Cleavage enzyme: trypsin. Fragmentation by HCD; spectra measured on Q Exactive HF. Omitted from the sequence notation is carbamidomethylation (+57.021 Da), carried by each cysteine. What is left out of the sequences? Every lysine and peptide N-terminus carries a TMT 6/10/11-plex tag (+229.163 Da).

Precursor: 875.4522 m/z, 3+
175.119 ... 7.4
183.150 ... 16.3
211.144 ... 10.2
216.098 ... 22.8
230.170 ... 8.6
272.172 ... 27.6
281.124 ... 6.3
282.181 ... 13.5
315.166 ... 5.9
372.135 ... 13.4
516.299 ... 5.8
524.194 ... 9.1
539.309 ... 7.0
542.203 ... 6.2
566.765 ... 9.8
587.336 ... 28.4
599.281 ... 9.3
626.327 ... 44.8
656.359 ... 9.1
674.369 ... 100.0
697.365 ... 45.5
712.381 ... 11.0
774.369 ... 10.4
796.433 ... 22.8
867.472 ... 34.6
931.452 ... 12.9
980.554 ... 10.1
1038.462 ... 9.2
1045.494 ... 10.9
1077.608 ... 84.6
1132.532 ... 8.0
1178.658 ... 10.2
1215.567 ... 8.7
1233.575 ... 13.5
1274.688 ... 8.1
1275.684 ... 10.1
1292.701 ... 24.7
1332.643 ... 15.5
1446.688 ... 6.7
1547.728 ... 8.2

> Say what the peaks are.
175.119 y_1; 272.172 y_2; 626.327 y_5; 697.365 y_6; 796.433 y_7; 867.472 y_8; 980.554 y_9; 1077.608 y_10; 539.309 y_10²⁺; 1178.658 y_11; 1292.701 y_12; 516.299 b_3; 587.336 b_4; 674.369 b_5; 931.452 b_7; 1045.494 b_8; 1132.532 b_9; 1233.575 b_10; 1332.643 b_11; 1446.688 b_12; 1547.728 b_13; 1274.688 y_12-H2O; 656.359 b_5-H2O; 1215.567 b_10-H2O; 183.150 internal PI-CO; 211.144 internal PI; 216.098 internal NT; 282.181 internal PIA; 315.166 internal TVN; 372.135 internal PCN; 230.170 intact tag; 1275.684 y_12-H2O+i

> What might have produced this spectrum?
ANTASPCNSTVNTPIAVAPQEPR
Estimated confidence: 99%

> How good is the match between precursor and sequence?
+4.6 ppm, based on a calculated m/z of 875.4482.

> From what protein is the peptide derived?
La ribonucleoprotein 4 (Larp4, A0A8I6ABX4), residues 591 to 613.

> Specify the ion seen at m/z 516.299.
At m/z 516.299: b_3, corresponding to the first 3 residues (ANT), charge 1+.

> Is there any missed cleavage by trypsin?
No, none.